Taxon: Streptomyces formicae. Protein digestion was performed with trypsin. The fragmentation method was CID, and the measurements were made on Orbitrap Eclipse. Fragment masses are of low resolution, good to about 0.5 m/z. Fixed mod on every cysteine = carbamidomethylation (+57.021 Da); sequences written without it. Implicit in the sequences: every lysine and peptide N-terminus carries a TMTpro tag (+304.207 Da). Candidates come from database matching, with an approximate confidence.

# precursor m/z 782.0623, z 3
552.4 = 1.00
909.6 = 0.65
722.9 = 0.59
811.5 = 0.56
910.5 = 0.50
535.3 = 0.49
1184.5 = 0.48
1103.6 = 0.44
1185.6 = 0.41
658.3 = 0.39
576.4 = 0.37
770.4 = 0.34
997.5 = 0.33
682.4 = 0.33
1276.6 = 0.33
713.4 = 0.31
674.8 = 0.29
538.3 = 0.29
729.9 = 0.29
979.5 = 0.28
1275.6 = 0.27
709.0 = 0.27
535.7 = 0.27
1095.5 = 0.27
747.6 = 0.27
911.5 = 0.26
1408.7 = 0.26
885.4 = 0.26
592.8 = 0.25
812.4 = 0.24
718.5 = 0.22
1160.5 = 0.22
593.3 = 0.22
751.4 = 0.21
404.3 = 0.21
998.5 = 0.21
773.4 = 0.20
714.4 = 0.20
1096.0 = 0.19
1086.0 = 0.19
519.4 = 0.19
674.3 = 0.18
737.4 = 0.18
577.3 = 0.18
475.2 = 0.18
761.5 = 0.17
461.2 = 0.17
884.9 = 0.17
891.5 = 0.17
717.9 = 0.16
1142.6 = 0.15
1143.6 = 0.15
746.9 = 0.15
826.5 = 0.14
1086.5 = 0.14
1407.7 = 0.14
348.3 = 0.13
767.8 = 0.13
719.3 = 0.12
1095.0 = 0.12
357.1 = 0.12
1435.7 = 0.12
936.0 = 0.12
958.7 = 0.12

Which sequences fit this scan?
TLYEVSYDGDALHTASAAR
Match probability: 99%
Other possibilities: nothing close

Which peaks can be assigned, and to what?
y4 = 404.3; y5 = 475.2; y6 = 576.4; y7 = 713.4; y8 = 826.5; y11 2+ = 535.3; y12 = 1184.5; y12 2+ = 592.8; y13 2+ = 674.8; y14 2+ = 717.9; y15 2+ = 767.8; b2 = 519.4; b3 = 682.4; b4 = 811.5; b6 = 997.5; b7 = 1160.5; b8 = 1275.6; b13 2+ = 885.4; b18 2+ = 1086.0; y14-H2O 2+ = 709.0; b6-H2O = 979.5; b7-H2O = 1142.6; y6 isotope = 577.3; b4 isotope = 812.4; b6 isotope = 998.5; y12 isotope = 1185.6

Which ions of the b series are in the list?
b2, b3, b4, b6, b7, b8, b13 and b18.

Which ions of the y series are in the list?
y4, y5, y6, y7, y8, y11, y12, y13, y14 and y15.

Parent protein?
Ig-like domain repeat protein (KY5_5117, A0A291QFC0), residues 574 to 592.